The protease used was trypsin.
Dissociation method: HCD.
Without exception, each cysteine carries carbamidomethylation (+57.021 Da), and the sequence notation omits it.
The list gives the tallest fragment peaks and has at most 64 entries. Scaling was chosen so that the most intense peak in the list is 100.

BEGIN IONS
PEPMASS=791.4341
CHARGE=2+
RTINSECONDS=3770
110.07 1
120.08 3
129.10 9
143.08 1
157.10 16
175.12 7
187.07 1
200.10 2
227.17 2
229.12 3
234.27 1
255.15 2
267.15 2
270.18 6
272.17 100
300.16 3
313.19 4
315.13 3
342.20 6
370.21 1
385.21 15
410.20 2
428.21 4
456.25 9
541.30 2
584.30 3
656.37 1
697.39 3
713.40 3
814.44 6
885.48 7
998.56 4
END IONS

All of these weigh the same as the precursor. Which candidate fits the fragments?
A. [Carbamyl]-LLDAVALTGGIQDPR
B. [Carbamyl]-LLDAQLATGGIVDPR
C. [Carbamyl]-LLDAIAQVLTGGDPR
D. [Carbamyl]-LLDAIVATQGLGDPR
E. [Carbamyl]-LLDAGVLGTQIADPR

Answer: B

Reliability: 0.99
Peak labels: 175.12 = y(1) +R, 272.17 = y(2) +P, 656.37 = y(6), 713.40 = y(7) +G, 814.44 = y(8) +T, 885.48 = y(9) +A, 998.56 = y(10) +L, 157.10 = b(1) +[Carbamyl]-L, 270.18 = b(2) +L, 385.21 = b(3) +D, 456.25 = b(4) +A, 584.30 = b(5) +Q, 697.39 = b(6) +L, 255.15 = y(2)-17, 129.10 = a(1), 187.07 = int(DA), 200.10 = int(AQ), 229.12 = int(LD), 300.16 = int(LDA), 313.19 = int(AQL), 315.13 = int(DAQ), 428.21 = int(LDAQ)